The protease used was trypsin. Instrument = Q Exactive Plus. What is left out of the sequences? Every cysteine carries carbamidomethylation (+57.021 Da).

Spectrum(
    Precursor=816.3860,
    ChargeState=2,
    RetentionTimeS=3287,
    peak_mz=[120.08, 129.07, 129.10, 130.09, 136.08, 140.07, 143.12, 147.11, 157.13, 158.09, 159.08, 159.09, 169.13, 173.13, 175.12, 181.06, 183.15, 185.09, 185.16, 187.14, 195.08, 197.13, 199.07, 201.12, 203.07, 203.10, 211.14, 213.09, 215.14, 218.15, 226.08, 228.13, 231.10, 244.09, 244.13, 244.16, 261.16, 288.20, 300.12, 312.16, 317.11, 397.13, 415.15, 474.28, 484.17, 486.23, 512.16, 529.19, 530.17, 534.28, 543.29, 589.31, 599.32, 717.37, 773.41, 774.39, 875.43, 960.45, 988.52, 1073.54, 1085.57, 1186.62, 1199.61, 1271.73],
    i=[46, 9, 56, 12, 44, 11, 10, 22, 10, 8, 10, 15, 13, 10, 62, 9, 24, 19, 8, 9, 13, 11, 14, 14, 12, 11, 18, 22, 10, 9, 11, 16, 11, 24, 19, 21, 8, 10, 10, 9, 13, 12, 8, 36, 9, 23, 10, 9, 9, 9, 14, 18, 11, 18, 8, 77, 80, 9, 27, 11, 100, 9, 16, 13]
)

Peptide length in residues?
Length: 14 residues.

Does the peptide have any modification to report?
No modifications to list.

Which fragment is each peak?
158.09 -> y1-NH3, 159.08 -> internal TG, 159.09 -> imm(W), 175.12 -> y1, 183.15 -> internal PL-CO, 187.14 -> internal LT-CO, 197.13 -> internal LT-H2O, 203.07 -> internal SD, 203.10 -> a2, 211.14 -> internal PL, 213.09 -> b2-H2O, 215.14 -> internal LT, 231.10 -> b2, 244.09 -> internal QD, 288.20 -> y2, 300.12 -> b3-H2O, 317.11 -> internal SDN, 415.15 -> b4-H2O, 474.28 -> y3, 529.19 -> b5-H2O, 530.17 -> b5-NH3, 534.28 -> y9-H2O²⁺, 543.29 -> y9²⁺, 589.31 -> y4, 717.37 -> y5, 774.39 -> y6, 875.43 -> y7, 988.52 -> y8, 1085.57 -> y9, 1199.61 -> y10

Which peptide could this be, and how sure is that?
* ETSDNPLTGQDWIR, probability 99%